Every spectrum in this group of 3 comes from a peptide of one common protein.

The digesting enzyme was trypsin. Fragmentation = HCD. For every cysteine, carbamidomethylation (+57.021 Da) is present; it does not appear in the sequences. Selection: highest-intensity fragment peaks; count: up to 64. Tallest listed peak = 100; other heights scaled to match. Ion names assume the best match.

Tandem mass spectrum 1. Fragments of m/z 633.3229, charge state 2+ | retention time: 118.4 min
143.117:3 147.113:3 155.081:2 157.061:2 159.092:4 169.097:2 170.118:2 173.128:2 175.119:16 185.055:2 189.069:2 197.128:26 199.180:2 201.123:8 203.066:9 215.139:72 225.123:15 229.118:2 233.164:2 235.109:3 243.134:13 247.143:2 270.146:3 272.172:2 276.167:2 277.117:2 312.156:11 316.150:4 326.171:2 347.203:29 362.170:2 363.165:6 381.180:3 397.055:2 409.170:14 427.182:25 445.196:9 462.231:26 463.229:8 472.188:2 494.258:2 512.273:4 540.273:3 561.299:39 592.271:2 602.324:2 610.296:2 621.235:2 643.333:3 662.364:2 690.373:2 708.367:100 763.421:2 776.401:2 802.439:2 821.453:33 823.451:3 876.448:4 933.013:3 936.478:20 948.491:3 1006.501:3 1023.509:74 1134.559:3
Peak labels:
y6: 708.367
y9: 1023.509
a2: 215.139
y5: 561.299
y7: 821.453
y3: 347.203
y4: 462.231
b4-H2O: 427.182
y8: 936.478
y1: 175.119
b2-H2O: 225.123
b2: 243.134
b3-H2O: 312.156
b4: 445.196
int(SD): 203.066
int(IS): 201.123
int(ISD): 316.150
int(DI): 229.118
int(FVD): 362.170
int(FV): 247.143
int(IS-CO): 173.128
y2: 276.167
int(SD-H2O): 185.055
Interpretation: EISDIFVDATR
Probability: 0.99

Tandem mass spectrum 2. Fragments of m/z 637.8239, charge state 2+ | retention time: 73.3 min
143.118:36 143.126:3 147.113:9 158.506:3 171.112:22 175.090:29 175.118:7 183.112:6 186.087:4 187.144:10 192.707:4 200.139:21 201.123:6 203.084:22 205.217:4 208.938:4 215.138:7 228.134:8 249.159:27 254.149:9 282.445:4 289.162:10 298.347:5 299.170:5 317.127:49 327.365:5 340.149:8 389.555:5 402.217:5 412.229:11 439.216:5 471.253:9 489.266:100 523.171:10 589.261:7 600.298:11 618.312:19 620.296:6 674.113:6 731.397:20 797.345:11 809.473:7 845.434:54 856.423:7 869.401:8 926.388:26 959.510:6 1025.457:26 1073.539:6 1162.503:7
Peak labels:
y5: 489.266
y8: 845.434
b3: 317.127
a2: 175.090
b2: 203.084
int(NI-CO): 200.139
y7: 731.397
y6: 618.312
y6-H2O: 600.298
y5-H2O: 471.253
y1: 147.113
int(NI): 228.134
int(ANI): 299.170
int(AN): 186.087
Interpretation: MANINLEPGTSK
Probability: 0.99

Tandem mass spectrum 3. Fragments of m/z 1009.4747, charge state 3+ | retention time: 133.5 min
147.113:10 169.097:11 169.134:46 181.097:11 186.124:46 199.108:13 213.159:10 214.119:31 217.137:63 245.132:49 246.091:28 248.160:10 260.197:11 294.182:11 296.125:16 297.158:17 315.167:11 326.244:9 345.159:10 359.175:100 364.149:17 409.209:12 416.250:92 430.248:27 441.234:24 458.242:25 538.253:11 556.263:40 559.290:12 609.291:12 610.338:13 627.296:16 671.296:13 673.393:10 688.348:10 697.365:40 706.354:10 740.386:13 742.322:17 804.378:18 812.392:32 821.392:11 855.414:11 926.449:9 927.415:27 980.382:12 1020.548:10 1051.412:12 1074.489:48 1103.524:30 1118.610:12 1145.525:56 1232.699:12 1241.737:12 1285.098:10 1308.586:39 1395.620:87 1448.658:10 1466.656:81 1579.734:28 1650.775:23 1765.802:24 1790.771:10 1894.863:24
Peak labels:
b3: 359.175
y4: 416.250
y13: 1395.620
y14: 1466.656
a2: 217.137
y11: 1145.525
b2: 245.132
y10: 1074.489
int(NV-CO): 186.124
int(PTIED): 556.263
y7: 697.365
y12: 1308.586
y8: 812.392
int(NV): 214.119
y21++: 1103.524
y15: 1579.734
int(MN): 246.091
y9: 927.415
a4: 430.248
b4: 458.242
y18: 1894.863
y17: 1765.802
int(PTIE): 441.234
y16: 1650.775
int(TFD): 364.149
y6-NH3++: 297.158
int(PTIEDA): 627.296
y6: 610.338
int(PT): 199.108
b5: 559.290
int(PA): 169.097
int(NVT): 315.167
b7: 821.392
int(PT-H2O): 181.097
int(MNV): 345.159
y14-H2O: 1448.658
y1: 147.113
b6: 706.354
b6-H2O: 688.348
y24++: 1285.098
y2: 248.160
Interpretation: LMNVTFDPTIEDALASYAFDDSGHPATK
Probability: 0.99

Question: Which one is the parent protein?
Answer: Zn-dependent protease (B9G79_14950, A0A1Z3NBC1, Bdellovibrio bacteriovorus).

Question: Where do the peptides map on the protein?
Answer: EISDIFVDATR (119-129), LMNVTFDPTIEDALASYAFDDSGHPATK (285-312), MANINLEPGTSK (355-366).

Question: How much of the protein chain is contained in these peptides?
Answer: They account for 51 of the protein's 473 residues (11%).